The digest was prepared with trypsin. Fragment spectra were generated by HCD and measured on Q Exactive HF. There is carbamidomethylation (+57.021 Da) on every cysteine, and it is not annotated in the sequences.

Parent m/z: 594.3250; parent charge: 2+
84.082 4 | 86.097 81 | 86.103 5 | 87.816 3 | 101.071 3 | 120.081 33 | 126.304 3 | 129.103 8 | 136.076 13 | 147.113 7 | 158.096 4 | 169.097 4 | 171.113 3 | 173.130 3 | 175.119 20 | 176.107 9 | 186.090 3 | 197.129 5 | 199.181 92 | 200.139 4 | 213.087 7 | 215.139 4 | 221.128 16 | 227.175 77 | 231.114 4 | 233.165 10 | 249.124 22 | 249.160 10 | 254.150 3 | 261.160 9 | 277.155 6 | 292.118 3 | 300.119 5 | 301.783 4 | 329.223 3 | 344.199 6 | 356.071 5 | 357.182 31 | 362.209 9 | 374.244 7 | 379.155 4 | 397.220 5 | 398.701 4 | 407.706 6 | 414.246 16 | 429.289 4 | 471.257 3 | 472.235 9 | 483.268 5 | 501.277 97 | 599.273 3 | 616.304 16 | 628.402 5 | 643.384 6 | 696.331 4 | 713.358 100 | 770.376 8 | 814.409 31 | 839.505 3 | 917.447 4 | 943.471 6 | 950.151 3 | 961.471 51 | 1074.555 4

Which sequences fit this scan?
ILFTPDSPAAR 99%

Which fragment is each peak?
- L/I immonium, 86.10
- F immonium, 120.08
- int PA, 169.10
- y1, 175.12
- a2, 199.18
- int PD, 213.09
- int FT-CO, 221.13
- b2, 227.18
- int FT-H2O, 231.11
- int LF-CO, 233.17
- int FT, 249.12
- int LF, 261.16
- int PDS, 300.12
- int LFT-H2O, 344.20
- y7++, 357.18
- int LFT, 362.21
- b3, 374.24
- y4-NH3, 397.22
- y8-H2O++, 398.70
- y8++, 407.71
- y4, 414.25
- y9-H2O++, 472.24
- y5-H2O, 483.27
- y5, 501.28
- y6-NH3, 599.27
- y6, 616.30
- y7-NH3, 696.33
- y7, 713.36
- y8, 814.41
- y9-H2O, 943.47
- y9, 961.47
- y10, 1074.56

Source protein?
Retinal-specific phospholipid-transporting ATPase ABCA4 (Abca4, O35600, Mus musculus), residues 398 to 408.

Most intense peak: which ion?
Identity of m/z 713.358: y7 - the last 7 residues (PDSPAAR), charge 1+.

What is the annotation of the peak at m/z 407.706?
The peak at m/z 407.706 belongs to y8++, i.e. the last 8 residues (TPDSPAAR), charge 2+.